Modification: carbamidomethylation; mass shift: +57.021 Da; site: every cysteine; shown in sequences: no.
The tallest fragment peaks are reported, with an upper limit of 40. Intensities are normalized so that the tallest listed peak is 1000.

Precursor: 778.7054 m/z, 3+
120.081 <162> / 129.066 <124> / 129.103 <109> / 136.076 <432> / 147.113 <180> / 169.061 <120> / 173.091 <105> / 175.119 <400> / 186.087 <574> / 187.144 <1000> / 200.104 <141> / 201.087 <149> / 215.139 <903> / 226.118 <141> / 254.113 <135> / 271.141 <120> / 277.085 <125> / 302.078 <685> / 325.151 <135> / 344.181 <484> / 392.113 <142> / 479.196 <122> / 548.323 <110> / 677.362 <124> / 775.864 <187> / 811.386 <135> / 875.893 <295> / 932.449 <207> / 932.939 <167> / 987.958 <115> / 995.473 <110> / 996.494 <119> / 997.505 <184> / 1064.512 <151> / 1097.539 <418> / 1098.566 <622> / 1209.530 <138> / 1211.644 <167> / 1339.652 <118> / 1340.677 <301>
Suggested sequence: EAAAQLEAVNQLCNHFEAYR
Assignment confidence: 90%
Modified residues: only the fixed ones
Theoretical neutral mass: 2333.0859 Da
Precursor mass error: +3.6 ppm
Share of listed intensity explained: 29%
Bonds covered: 8 of 19
Order taken from the database: E1-A2, A3-Q5, V9-N10, L12-Y19
Fragment assignments: y1 175.119 | y9 1209.530 | y12++ 775.864 | y13++ 811.386 | y14++ 875.893 | y15++ 932.449 | b2 201.087 | b10 997.505 | y16-NH3++ 987.958 | b3-H2O 254.113 | b4-H2O 325.151 | a2 173.091 | AAQ internal 271.141 | F immonium 120.081 | Y immonium 136.076

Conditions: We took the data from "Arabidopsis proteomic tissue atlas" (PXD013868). The biological source of the sample is Arabidopsis thaliana. Sample conditions: strain: Columbia-0; genotype: wild type. Digestion of the proteins employed trypsin. The measurements used Q Exactive HF as the mass spectrometer and HCD for fragmentation.